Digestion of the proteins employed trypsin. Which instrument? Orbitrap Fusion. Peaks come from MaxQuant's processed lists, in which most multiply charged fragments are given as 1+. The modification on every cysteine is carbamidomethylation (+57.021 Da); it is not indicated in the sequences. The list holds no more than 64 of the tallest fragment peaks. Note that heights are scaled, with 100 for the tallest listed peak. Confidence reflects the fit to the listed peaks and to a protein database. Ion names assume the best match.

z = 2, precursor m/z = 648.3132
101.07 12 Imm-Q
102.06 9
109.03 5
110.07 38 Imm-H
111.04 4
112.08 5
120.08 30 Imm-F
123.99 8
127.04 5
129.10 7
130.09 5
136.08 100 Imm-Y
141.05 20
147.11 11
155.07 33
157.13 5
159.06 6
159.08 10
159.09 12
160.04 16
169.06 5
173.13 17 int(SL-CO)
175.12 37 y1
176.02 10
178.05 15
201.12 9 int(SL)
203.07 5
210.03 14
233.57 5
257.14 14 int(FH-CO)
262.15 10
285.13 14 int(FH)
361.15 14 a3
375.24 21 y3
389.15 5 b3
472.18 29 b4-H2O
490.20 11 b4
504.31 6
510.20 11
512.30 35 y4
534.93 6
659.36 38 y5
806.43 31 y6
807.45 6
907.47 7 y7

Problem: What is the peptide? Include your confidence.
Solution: (pyro)-QNYTFFHSLR
Est. probability: 99%
Competing matches: -

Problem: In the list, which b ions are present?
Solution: b3 and b4.

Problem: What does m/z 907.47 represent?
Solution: Identity of m/z 907.47: y7 - the last 7 residues (TFFHSLR), charge 1+.